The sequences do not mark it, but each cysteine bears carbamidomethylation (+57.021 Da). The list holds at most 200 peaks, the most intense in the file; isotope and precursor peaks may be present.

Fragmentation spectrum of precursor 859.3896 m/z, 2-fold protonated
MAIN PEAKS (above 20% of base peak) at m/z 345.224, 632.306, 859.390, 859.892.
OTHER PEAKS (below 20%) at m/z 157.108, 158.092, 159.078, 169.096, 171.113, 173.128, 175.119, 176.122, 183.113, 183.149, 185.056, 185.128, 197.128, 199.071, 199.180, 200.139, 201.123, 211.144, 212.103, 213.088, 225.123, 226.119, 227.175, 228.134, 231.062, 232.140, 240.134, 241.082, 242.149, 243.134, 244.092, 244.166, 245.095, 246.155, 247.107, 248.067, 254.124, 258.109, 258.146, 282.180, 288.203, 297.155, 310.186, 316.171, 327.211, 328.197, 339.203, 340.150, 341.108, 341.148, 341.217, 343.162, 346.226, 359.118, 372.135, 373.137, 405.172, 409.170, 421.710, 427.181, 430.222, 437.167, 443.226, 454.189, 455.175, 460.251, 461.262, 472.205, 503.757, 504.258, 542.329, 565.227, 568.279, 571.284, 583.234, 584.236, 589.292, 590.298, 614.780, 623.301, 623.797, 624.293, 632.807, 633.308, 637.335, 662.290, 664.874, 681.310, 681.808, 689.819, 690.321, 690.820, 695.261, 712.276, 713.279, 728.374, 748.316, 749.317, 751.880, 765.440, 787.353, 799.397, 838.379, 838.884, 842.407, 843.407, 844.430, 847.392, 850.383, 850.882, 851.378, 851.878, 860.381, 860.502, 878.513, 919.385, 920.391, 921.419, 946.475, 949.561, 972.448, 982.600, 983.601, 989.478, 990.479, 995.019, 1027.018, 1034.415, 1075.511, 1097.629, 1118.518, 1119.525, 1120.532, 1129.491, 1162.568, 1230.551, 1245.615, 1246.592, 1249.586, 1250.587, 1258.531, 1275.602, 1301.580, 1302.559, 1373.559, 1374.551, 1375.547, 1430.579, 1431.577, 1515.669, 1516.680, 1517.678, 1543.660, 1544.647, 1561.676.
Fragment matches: 175.12 = y1, 288.20 = y2, 345.22 = y3, 460.25 = y4, 589.29 = y5, 430.22 = y7^2+, 503.76 = y8^2+, 568.28 = y9^2+, 632.31 = y10^2+, 689.82 = y11^2+, 225.12 = b2, 340.15 = b3, 455.18 = b4, 583.23 = b5, 712.28 = b6, 1129.49 = b9, 1258.53 = b10, 1373.56 = b11, 1430.58 = b12, 1543.66 = b13, 157.11 = y1-H2O, 158.09 = y1-NH3, 327.21 = y3-H2O, 328.20 = y3-NH3, 443.23 = y4-NH3, 571.28 = y5-H2O, 728.37 = y6-NH3, 842.41 = y7-NH3, 421.71 = y7-NH3^2+, 989.48 = y8-NH3, 1118.52 = y9-NH3, 623.30 = y10-H2O^2+, 623.80 = y10-NH3^2+, 681.31 = y11-NH3^2+, 437.17 = b4-H2O, 565.23 = b5-H2O, 197.13 = a2, 427.18 = a4, 1515.67 = a13, 850.38 = p-H2O^2+, 850.88 = p-NH3^2+, 859.39 = p^2+, 171.11 = internal-GL, 231.06 = internal-DD, 244.09 = internal-DQ, 258.11 = internal-QE, 359.12 = internal-DDQ, 373.14 = internal-DQE, 472.21 = internal-LDDQ, 176.12 = y1 M+1, 245.10 = internal-DQ M+1, 346.23 = y3 M+1, 504.26 = y8^2+ M+1, 584.24 = b5 M+1, 590.30 = y5 M+1, 624.29 = y10-NH3^2+ M+1, 632.81 = y10^2+ M+1, 633.31 = y10^2+ M+2, 681.81 = y11-NH3^2+ M+1, 690.32 = y11^2+ M+1, 690.82 = y11^2+ M+2, 713.28 = b6 M+1, 843.41 = y7-NH3 M+1, 851.38 = p-NH3^2+ M+1, 851.88 = p-NH3^2+ M+2, 859.89 = p^2+ M+1, 990.48 = y8-NH3 M+1, 1119.53 = y9-NH3 M+1, 1120.53 = y9-NH3 M+2, 1374.55 = b11 M+1, 1375.55 = b11 M+2, 1431.58 = b12 M+1, 1516.68 = a13 M+1, 1517.68 = a13 M+2
Candidates:
1. [-17.0265]-QLDDQEFNREDGLR [secure, 99%]
Modified residues: cyclisation to pyroglutamate on the N-terminus
Calculated monoisotopic mass: 1716.7703 Da
Bonds covered: 11 of 13
Source protein: Lipoprotein, putative (SPO1320, Q5LTU2)
Position in protein: 639-652
Protein's organism: Ruegeria pomeroyi

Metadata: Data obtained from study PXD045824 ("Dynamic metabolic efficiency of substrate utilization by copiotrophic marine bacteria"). Species in the dataset: Alteromonas macleodii and Ruegeria pomeroyi DSS-3. Peptides were generated by digestion with trypsin. Data acquired on Orbitrap Fusion.